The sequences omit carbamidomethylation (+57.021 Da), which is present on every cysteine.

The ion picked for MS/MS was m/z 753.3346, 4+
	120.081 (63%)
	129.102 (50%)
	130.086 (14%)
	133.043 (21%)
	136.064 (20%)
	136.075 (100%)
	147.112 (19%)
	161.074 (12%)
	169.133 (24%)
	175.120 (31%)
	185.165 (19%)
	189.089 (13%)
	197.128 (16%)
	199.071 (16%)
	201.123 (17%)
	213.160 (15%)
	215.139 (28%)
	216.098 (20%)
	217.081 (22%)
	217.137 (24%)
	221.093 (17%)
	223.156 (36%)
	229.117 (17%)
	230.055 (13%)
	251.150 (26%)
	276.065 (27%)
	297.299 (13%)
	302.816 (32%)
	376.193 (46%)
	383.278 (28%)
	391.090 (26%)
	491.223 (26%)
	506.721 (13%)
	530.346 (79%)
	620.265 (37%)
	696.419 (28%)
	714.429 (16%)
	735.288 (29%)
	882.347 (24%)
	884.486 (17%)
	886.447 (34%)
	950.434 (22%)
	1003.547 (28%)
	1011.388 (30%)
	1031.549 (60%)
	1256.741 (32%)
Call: RIIFPSTSEVYGMCDDKEFDEDNSR 90%
PTMs: only the fixed ones
Monoisotopic mass: 3009.3121 Da
Share of listed intensity explained: 61%
Backbone bonds with an ion: 11 of 24
Taxon: Proteus mirabilis
Observed mass: 3009.309 Da
Marked peaks:
	120.081 (63%) <Imm-F>
	129.102 (50%) <n/a>
	130.086 (14%) <n/a>
	133.043 (21%) <Imm-C(cam)>
	136.064 (20%) <n/a>
	136.075 (100%) <Imm-Y>
	147.112 (19%) <n/a>
	161.074 (12%) <n/a>
	169.133 (24%) <n/a>
	175.120 (31%) <y1>
	185.165 (19%) <n/a>
	189.089 (13%) <internal ST>
	197.128 (16%) <n/a>
	199.071 (16%) <internal SE-H2O>
	201.123 (17%) <internal EV-CO>
	213.160 (15%) <n/a>
	215.139 (28%) <n/a>
	216.098 (20%) <n/a>
	217.081 (22%) <internal SE>
	217.137 (24%) <n/a>
	221.093 (17%) <internal YG>
	223.156 (36%) <n/a>
	229.117 (17%) <internal EV>
	230.055 (13%) <n/a>
	251.150 (26%) <n/a>
	276.065 (27%) <internal CD>
	297.299 (13%) <n/a>
	302.816 (32%) <n/a>
	376.193 (46%) <y3>
	383.278 (28%) <b3>
	391.090 (26%) <internal CDD>
	491.223 (26%) <y4>
	506.721 (13%) <n/a>
	530.346 (79%) <b4>
	620.265 (37%) <y5>
	696.419 (28%) <b6-H2O>
	714.429 (16%) <b6>
	735.288 (29%) <y6>
	882.347 (24%) <y7>
	884.486 (17%) <b8-H2O>
	886.447 (34%) <n/a>
	950.434 (22%) <n/a>
	1003.547 (28%) <n/a>
	1011.388 (30%) <y8>
	1031.549 (60%) <b9>
	1256.741 (32%) <n/a>

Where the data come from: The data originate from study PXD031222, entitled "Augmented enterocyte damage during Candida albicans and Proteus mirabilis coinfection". Species listed for the study: Candida albicans and Proteus mirabilis HI4320. Experimental condition: strain: HI4320; medium: KBM cell culture medium; treatment: none (unconditioned medium); time: 5 h. The enzyme used for digestion was trypsin. Tandem mass spectra were obtained on Q Exactive HF.